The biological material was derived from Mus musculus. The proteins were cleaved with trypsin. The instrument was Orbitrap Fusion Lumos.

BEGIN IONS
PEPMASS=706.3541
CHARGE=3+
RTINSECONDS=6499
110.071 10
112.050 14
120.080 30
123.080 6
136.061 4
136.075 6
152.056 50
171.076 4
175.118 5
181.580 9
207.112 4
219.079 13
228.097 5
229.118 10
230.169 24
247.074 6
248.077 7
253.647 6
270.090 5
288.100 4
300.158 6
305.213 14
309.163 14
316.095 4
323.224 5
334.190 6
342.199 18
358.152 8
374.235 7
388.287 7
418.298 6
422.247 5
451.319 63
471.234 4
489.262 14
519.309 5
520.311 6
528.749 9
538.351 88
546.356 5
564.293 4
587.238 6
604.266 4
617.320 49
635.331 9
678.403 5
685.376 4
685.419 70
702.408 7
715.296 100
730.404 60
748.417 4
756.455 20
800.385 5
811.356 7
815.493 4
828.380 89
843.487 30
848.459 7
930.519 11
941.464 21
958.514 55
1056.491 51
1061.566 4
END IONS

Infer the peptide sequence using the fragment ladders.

The precursor is at m/z 706.3541, its charge is 3+, and its neutral mass is 2116.040 Da.

Stepping through the y ions from the C-terminus, beginning from water plus a proton (19.018):
y1 451.319: +432.301 = K(+304.21)
y2 538.351: +87.032 = S
y3 685.419: +147.068 = F
y4 756.455: +71.036 = A
y5 843.487: +87.032 = S
y6 930.519: +87.032 = S
y7 1061.566: +131.047 = M
From: last y ion; to: whole peptide (MH+); difference: 1055.48 = a gap of unknown composition

Start at 1.007 (a proton) and follow the b series from the N-terminus:
b 587.238: +586.231 = a gap of unknown composition
b 715.296: +128.058 = Q
b 828.380: +113.084 = L/I
b 941.464: +113.084 = L/I
b 1056.491: +115.027 = D

So far the sequence reads [586.231 Da]QLLDMSSAFSK(tmtpro), with masses in place of the unread parts. Mass does not tell L from I, so L stands for either.

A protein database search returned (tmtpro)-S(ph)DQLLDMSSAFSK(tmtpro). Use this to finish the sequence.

- (tmtpro)-S(ph)D: calculated 586.232, observed 586.231
Total: 2116.041 Da calculated, 2116.040 Da from the precursor.

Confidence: very strong
Peak identities:
120.080  immonium F
219.079  MS internal
229.118  LD internal
247.074  DM internal
305.213  intact tag
342.199  LLD internal
422.247  y5++
451.319  y1
489.262  b2-H3PO4
538.351  y2
587.238  b2
617.320  b3-H3PO4
685.419  y3
715.296  b3
730.404  b4-H3PO4
756.455  y4
800.385  a4
811.356  b4-NH3
828.380  b4
843.487  y5
930.519  y6
941.464  b5
958.514  b6-H3PO4
1056.491  b6
1061.566  y7